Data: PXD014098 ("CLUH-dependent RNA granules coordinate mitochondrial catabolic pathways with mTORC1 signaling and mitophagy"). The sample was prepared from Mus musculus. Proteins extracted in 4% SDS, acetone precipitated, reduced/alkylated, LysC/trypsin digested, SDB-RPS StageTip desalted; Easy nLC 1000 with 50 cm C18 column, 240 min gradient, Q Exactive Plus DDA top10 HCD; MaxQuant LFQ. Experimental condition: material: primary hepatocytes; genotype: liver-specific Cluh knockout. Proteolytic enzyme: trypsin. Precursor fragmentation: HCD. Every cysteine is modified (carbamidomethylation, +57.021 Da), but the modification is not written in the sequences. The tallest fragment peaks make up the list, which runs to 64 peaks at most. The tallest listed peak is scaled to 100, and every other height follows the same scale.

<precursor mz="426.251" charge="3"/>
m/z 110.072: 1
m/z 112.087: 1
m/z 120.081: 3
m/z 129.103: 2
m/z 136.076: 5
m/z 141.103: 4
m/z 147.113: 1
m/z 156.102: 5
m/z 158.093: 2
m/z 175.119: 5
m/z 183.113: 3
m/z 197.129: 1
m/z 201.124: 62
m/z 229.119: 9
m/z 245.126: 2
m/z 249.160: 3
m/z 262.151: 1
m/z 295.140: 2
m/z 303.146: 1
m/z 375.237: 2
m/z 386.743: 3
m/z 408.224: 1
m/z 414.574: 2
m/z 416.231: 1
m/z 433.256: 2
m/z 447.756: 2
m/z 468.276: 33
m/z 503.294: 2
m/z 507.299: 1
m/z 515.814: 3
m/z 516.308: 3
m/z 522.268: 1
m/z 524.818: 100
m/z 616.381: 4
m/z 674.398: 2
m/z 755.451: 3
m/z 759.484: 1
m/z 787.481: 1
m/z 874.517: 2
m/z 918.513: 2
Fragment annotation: 175.119 [y1]; 262.151 [y2]; 375.237 [y3]; 503.294 [y4]; 616.381 [y5]; 386.743 [y6^2]; 468.276 [y7^2]; 524.818 [y8^2]; 229.119 [b2]; 158.093 [y1-17]; 245.126 [y2-17]; 755.451 [y6-17]; 918.513 [y7-17]; 515.814 [y8-18^2]; 516.308 [y8-17^2]; 201.124 [a2]; 433.256 [internal LYR]; 112.087 [immonium R-17]; 136.076 [immonium Y]
Call: DILYRIQISR
Estimated confidence: confident
Other possibilities: none close
PTMs: none; Formula: C57H97N17O16; Calculated monoisotopic mass: 1275.7299 Da; Explained intensity: 85%; Protein: Acyl-coenzyme A synthetase ACSM1, mitochondrial (Acsm1, Q91VA0); Precursor neutral mass: 1275.731 Da